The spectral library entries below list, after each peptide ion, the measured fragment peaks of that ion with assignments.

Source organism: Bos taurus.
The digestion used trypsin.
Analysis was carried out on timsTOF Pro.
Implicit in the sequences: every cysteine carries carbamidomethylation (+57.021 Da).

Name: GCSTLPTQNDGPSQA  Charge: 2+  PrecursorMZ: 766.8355
• 246.193 (397)
• 344.168 (385)
• 376.220 (517)
• 385.168 (337) y4-NH3
• 388.130 (1094) b4-H2O
• 402.195 (355) y4
• 406.137 (571) b4
• 410.215 (319)
• 423.196 (319)
• 428.212 (319)
• 459.222 (788) y5
• 473.212 (445)
• 474.216 (710)
• 475.226 (319)
• 483.203 (890)
• 485.195 (475)
• 486.217 (295)
• 491.228 (2447) a5
• 501.212 (4973) b5-H2O
• 519.224 (3752) b5
• 521.220 (343)
• 556.237 (643) y6-H2O
• 574.238 (313) y6
• 599.783 (409)
• 616.279 (577) b6
• 623.298 (457)
• 634.733 (313)
• 636.781 (361)
• 652.759 (433)
• 656.543 (307)
• 656.764 (445)
• 657.790 (295)
• 666.253 (451)
• 685.806 (451)
• 686.828 (409)
• 688.290 (980) y7
• 689.295 (1424)
• 690.813 (433)
• 692.775 (331)
• 704.308 (301)
• 706.805 (295)
• 713.330 (331)
• 715.319 (295)
• 727.365 (313)
• 742.265 (403)
• 748.679 (319)
• 757.815 (427)
• 757.828 (367) parent-H2O++
• 758.825 (1714)
• 759.804 (331)
• 759.878 (307)
• 816.352 (589) y8
• 817.349 (673)
• 817.409 (517)
• 845.415 (541)
• 907.388 (361)
• 908.382 (662)
• 996.454 (379) y10-H2O
• 997.425 (523) y10-NH3
• 998.438 (523)
• 1014.447 (9999) y10
• 1131.465 (343) b11
• 1228.571 (301) y12
• 1315.563 (499) b13
Match confidence: near certain, 99%

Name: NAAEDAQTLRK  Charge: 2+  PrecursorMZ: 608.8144
• 257.131 (935)
• 303.216 (1228) y2
• 331.186 (912)
• 374.696 (1064)
• 377.188 (795)
• 386.167 (1088) b4
• 417.308 (819)
• 427.722 (690)
• 451.239 (760)
• 471.758 (749) y8-H2O++
• 473.750 (772)
• 482.736 (1205)
• 482.760 (2701)
• 483.268 (5487)
• 483.709 (702)
• 484.237 (2258)
• 484.262 (1906)
• 486.304 (643)
• 491.271 (1076)
• 493.487 (749)
• 493.725 (1321)
• 501.192 (1450) b5
• 501.207 (655)
• 516.279 (2772) y9++
• 517.346 (1837) y4
• 529.236 (959)
• 536.271 (1029)
• 538.501 (749)
• 542.519 (819)
• 545.748 (795)
• 546.545 (678)
• 547.511 (1263)
• 551.795 (3228) y10++
• 556.790 (1743)
• 560.783 (901)
• 563.281 (959)
• 568.233 (760)
• 576.819 (783)
• 589.250 (655)
• 591.303 (1310)
• 591.799 (1896)
• 599.761 (632)
• 599.813 (1602) parent-H2O++
• 599.841 (749)
• 600.307 (9999) parent-NH3++
• 600.786 (807)
• 606.095 (1252)
• 643.296 (690)
• 645.405 (2526) y5
• 646.417 (901)
• 691.985 (655)
• 701.259 (924)
• 703.381 (760)
• 716.441 (5370) y6
• 748.385 (632)
• 815.445 (889)
• 831.468 (4855) y7
• 833.386 (678)
• 833.465 (807)
• 898.443 (702)
• 960.506 (3675) y8
• 962.517 (1450)
• 1031.543 (4996) y9
• 1032.564 (783)
Match confidence: near certain, 99%